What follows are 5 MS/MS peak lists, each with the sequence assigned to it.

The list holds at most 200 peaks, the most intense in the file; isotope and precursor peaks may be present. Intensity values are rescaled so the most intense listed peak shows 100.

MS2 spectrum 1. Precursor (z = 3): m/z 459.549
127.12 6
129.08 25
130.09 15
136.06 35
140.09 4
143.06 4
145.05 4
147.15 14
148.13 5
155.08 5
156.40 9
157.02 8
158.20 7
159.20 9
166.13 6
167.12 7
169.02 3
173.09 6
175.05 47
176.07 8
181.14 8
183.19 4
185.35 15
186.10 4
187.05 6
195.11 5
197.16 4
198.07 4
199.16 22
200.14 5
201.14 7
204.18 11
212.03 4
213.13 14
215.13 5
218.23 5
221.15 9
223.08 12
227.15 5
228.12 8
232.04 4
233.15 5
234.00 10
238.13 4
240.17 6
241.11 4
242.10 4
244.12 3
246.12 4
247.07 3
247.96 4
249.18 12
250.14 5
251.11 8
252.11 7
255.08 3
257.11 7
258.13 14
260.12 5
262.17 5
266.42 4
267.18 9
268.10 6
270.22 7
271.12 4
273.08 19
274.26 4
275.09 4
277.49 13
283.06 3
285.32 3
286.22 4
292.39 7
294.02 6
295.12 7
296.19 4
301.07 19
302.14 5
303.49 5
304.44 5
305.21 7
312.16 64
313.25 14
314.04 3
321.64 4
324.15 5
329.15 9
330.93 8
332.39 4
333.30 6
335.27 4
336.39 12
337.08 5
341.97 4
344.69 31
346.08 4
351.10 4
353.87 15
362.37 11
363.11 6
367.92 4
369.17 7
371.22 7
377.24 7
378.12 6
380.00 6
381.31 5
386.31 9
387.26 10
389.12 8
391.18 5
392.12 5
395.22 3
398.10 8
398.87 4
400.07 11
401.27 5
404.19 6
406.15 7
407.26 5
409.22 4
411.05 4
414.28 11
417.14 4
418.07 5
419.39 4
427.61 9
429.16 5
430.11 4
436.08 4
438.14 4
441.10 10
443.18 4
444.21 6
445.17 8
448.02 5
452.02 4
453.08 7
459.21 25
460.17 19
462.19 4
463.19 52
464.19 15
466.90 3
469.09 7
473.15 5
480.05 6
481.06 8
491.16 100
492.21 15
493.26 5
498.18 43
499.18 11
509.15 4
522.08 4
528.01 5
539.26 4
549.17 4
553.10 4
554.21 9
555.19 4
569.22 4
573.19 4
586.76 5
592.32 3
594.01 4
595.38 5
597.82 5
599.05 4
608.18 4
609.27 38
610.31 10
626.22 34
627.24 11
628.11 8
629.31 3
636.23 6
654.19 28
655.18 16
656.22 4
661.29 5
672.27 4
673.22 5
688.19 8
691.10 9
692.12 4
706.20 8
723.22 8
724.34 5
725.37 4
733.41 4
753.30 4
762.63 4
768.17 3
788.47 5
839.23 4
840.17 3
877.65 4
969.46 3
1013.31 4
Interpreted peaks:
y1 +R: 175.05
y2 +H: 312.16
y3 +E: 441.10
y3++: 221.15
y4 +G: 498.18
y5 +Q: 626.22
y6 +P: 723.22
y6++: 362.37
b4: 491.16
b5 +Y: 654.19
b2-H2O: 223.08
a4: 463.19
Imm-Y: 136.06
b4 13C: 492.21
y4 13C: 499.18
y5 13C: 627.24
b5 13C: 655.18
Sequence: [Dehydrated]-EELHYPQGEHR, secure
Protein match: Reticulocalbin-2 (Rcn2, Q8BP92); Measured neutral mass: 1375.625 Da

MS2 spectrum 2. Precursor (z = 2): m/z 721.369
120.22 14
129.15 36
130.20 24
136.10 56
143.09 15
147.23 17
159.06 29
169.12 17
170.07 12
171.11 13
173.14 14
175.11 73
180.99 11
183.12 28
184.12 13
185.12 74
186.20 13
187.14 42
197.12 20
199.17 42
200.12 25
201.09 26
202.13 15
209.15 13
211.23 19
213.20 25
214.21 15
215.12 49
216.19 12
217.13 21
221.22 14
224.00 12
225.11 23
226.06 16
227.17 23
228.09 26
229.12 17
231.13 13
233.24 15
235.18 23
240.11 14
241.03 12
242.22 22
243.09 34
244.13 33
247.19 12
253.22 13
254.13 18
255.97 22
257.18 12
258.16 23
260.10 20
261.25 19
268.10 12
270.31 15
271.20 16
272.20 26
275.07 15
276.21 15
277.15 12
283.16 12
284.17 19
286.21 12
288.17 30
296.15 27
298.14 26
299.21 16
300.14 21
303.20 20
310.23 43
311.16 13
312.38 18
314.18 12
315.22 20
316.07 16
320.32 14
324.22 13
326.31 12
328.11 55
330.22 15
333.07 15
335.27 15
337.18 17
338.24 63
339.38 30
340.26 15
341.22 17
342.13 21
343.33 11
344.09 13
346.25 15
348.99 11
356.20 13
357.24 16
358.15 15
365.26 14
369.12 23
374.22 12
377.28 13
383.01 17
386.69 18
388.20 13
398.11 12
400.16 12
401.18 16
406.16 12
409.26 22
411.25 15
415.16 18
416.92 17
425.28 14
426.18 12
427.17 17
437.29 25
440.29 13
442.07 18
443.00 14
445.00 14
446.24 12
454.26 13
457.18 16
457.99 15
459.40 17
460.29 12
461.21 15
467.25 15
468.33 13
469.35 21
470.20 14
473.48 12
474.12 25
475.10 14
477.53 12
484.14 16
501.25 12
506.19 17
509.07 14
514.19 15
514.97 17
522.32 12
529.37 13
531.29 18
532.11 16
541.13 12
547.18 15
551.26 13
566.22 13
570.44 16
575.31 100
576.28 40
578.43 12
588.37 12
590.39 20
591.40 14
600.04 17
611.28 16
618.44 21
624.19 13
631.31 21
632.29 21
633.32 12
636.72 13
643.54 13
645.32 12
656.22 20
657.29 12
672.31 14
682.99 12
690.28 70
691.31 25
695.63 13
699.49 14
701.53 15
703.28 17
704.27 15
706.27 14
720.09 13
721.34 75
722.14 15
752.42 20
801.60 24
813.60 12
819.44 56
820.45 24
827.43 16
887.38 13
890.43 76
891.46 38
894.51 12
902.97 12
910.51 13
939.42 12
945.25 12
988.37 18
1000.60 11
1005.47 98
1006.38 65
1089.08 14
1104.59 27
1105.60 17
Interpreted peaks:
y1 +R: 175.11
y2 +I: 288.17
y4 +TW: 575.31
y5 +D: 690.28
y6 +E: 819.44
y7 +A: 890.43
y8 +D: 1005.47
y9 +V: 1104.59
b2 +[Dehydrated]-EL: 225.11
b3 +I: 338.24
b4 +V: 437.29
b7 +DAE: 752.42
a2: 197.12
a3: 310.23
a4: 409.26
Imm-W: 159.06
y4 13C: 576.28
y5 13C: 691.31
y6 13C: 820.45
y7 13C: 891.46
y8 13C: 1006.38
y9 13C: 1105.60
Sequence: [Dehydrated]-ELIVDAEDTWIR, secure
Protein match: Tenascin-R (Tnr, Q8BYI9); Measured neutral mass: 1440.723 Da

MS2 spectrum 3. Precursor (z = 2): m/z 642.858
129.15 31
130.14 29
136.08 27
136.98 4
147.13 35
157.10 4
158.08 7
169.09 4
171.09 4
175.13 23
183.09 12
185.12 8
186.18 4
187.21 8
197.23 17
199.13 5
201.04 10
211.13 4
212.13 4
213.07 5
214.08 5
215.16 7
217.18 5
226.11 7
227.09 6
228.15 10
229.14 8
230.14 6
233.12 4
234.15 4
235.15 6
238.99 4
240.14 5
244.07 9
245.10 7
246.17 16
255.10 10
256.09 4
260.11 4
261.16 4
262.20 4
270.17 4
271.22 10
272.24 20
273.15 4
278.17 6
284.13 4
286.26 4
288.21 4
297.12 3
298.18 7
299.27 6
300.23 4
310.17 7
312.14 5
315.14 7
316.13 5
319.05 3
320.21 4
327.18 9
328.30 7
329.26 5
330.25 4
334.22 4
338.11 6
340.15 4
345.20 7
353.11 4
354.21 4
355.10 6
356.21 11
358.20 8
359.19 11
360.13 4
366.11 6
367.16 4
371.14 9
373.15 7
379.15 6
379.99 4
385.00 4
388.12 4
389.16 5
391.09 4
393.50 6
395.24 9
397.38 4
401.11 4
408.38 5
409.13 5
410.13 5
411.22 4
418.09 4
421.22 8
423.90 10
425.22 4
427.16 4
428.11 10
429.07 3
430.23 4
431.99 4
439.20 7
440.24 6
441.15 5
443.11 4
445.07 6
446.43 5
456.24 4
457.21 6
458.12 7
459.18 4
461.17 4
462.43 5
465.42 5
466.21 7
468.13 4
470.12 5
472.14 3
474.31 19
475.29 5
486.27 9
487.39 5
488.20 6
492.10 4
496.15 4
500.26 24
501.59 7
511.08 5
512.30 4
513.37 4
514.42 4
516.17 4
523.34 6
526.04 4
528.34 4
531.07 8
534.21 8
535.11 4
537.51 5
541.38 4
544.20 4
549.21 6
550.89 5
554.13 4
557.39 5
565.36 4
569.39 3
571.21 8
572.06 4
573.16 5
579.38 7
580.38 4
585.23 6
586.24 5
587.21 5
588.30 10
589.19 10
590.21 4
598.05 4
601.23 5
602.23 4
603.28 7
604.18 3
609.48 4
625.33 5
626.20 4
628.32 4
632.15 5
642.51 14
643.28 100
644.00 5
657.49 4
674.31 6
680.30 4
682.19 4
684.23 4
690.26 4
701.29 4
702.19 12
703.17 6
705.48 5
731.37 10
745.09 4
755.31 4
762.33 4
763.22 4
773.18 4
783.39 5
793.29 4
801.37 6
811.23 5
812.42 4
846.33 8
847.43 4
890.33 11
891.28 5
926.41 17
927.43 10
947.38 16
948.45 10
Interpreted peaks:
y1 +K: 147.13
y2 +V: 246.17
y3 +L: 359.19
y4 +D: 474.31
y5 +E: 603.28
y6 +K: 731.37
y7 +D: 846.33
y8 +T: 947.38
b3 +[Ammonia-loss]-QII: 338.11
b4 +T: 439.20
b8: 926.41
y1-H2O: 129.15
b3-H2O: 320.21
b4-H2O: 421.22
a2: 197.23
a3: 310.17
y3 13C: 360.13
y4 13C: 475.29
y5 13C: 604.18
y7 13C: 847.43
b8 13C: 927.43
y8 13C: 948.45
Sequence: [Ammonia-loss]-QIITDKEDLVK, secure
Protein match: Vacuolar protein sorting-associated protein 37A (Vps37a, Q8CHS8); Measured neutral mass: 1283.701 Da

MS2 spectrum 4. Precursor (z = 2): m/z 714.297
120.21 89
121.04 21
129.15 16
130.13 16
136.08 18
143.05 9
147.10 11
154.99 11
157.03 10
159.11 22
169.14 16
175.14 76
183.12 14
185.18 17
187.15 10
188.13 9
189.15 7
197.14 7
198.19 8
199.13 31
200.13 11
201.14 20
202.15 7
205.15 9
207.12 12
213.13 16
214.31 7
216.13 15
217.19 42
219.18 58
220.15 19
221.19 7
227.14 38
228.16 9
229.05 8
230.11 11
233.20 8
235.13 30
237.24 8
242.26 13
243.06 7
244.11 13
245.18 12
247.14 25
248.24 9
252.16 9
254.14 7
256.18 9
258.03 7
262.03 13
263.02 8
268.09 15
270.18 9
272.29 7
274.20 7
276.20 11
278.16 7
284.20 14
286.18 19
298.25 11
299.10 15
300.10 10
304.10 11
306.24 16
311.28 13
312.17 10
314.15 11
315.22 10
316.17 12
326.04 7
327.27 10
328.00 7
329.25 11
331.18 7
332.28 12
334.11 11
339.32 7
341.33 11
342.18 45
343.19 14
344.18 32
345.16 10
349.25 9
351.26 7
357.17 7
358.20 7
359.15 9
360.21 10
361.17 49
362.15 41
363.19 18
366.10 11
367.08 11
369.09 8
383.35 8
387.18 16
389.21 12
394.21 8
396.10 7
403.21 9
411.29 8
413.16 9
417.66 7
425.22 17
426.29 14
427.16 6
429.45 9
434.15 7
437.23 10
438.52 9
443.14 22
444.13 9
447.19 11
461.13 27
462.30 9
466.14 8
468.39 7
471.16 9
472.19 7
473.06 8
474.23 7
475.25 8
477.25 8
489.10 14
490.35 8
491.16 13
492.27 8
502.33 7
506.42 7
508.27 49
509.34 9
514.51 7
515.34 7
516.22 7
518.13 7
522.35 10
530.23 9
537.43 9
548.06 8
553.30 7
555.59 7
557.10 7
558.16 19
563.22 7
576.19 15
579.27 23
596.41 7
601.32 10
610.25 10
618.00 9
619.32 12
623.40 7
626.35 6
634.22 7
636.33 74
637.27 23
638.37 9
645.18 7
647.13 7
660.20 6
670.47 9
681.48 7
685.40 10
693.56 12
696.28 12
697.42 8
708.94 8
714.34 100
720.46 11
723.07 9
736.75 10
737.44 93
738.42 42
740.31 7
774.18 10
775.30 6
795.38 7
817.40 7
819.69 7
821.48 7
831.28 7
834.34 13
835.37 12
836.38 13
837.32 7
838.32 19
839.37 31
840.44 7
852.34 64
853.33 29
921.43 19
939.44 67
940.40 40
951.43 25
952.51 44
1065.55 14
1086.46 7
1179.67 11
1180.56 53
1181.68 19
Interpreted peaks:
y1 +R: 175.14
y2 +W: 361.17
y3 +F: 508.27
y4 +A: 579.27
y5 +G: 636.33
y6 +T: 737.44
y7 +D: 852.34
y8 +S: 939.44
y9 +F: 1086.46
b2 +[Ammonia-loss]-QD: 227.14
b3 +D: 342.18
b4 +F: 489.10
b5 +S: 576.19
y2-NH3: 344.18
y5-NH3: 619.32
y8-H2O: 921.43
b4-H2O: 471.16
b5-H2O: 558.16
b8-H2O: 831.28
a2: 199.13
a3: 314.15
a4: 461.13
Imm-F: 120.21
Imm-W: 159.11
y3 13C: 509.34
y5 13C: 637.27
y6 13C: 738.42
y7 13C: 853.33
y8 13C: 940.40
Sequence: [Ammonia-loss]-QDDFSDTGAFWR, secure
Protein match: Angiotensin-converting enzyme (Ace, P09470); Measured neutral mass: 1426.579 Da

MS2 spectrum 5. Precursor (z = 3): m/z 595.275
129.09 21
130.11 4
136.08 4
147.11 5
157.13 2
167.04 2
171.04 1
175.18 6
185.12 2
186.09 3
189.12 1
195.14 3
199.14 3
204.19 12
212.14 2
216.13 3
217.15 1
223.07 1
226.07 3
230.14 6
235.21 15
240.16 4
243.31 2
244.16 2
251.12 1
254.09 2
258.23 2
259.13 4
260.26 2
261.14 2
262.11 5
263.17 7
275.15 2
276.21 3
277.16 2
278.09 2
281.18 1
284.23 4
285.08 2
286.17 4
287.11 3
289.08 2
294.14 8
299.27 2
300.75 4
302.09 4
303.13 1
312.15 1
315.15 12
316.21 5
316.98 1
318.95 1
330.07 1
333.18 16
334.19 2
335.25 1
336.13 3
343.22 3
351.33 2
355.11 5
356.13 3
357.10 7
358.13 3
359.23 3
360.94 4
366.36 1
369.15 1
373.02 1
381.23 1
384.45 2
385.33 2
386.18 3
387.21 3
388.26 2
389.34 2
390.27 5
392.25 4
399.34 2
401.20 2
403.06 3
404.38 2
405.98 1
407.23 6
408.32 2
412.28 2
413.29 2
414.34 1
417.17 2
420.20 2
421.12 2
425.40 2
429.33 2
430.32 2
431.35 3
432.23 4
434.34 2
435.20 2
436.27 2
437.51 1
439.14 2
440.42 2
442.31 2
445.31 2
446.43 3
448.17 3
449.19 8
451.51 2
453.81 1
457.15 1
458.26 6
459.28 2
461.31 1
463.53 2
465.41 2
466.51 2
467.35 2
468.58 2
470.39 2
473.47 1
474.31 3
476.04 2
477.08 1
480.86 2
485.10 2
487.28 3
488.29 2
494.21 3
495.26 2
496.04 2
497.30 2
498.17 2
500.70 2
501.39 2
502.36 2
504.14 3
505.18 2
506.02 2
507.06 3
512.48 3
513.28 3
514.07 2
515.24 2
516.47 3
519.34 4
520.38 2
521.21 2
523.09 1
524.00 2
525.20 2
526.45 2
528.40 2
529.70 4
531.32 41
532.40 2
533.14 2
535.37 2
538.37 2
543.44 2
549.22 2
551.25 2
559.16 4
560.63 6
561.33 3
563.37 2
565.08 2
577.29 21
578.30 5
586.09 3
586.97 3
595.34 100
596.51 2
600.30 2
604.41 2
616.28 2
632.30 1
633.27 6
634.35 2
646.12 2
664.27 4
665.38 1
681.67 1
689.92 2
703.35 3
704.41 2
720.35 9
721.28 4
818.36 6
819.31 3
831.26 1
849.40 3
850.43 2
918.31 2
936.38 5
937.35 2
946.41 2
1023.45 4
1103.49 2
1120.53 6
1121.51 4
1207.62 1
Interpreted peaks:
y1 +R: 175.18
y3 +SK: 390.27
y4 +E: 519.34
y6 +SN: 720.35
y7 +E: 849.40
y8 +S: 936.38
y9 +S: 1023.45
y10 +P: 1120.53
y10++: 560.63
y11 +S: 1207.62
b2 +TK: 230.14
b3 +E: 359.23
b5 +M[Oxidation]A: 577.29
b6 +S: 664.27
y2-NH3: 286.17
b5-H2O: 559.16
y4 13C: 520.38
b5 13C: 578.30
b6 13C: 665.38
y6 13C: 721.28
y7 13C: 850.43
y8 13C: 937.35
y10 13C: 1121.51
Sequence: TKEM[Oxidation]ASPSSESNESKR, secure
Protein match: SEC23-interacting protein (Sec23ip, Q6NZC7); Measured neutral mass: 1782.803 Da

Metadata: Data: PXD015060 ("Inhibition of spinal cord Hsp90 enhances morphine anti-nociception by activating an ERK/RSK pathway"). The analysed material came from Mus musculus. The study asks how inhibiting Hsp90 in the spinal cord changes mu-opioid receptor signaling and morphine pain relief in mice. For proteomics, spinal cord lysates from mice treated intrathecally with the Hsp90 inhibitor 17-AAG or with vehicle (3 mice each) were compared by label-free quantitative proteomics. Acquisition instrument: Orbitrap Fusion Lumos. Fragment masses are of low resolution, good to about 0.5 m/z.